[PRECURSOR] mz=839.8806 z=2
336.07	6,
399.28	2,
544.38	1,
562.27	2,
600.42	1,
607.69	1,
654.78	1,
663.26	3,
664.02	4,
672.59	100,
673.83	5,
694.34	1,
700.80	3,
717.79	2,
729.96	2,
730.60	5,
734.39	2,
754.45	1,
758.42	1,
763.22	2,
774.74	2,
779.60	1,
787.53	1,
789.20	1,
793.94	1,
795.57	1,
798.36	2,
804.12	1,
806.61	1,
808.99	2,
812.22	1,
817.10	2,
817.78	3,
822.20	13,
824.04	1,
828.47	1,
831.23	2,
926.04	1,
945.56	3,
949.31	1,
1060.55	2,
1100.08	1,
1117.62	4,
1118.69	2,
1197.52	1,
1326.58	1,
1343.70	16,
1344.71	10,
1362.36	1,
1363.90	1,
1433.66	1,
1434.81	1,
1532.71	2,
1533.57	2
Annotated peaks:
730.60 → y7
945.56 → y9 +NT
1060.55 → y10 +D
1117.62 → y11 +G
1343.70 → y13 +PE
672.59 → y13(2+)
729.96 → y14(2+) +D
336.07 → b2 +[+57.0215]-YD
1532.71 → b14
1118.69 → y11 iso1
1344.71 → y13 iso1
1533.57 → b14 iso1
Potential peptides: {"[+57.0215]-YDPEGDNTGEQVAVK": "possible, 60%", "YD[+57.0215]PEGDNTGEQVAVK": "unlikely, 10%"}
Neutral mass: 1677.747 Da

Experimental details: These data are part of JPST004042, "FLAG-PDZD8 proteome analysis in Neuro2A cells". The sample material stems from Mus musculus. Recorded for this sample: strain: Neuro2A; material: cells; extract: anti-FLAG immunoprecipitate, SDS-PAGE separated. Proteins were subjected to digestion with trypsin. Data acquired on LTQ Orbitrap. Fragments were measured at unit resolution, so match them within 0.5 m/z.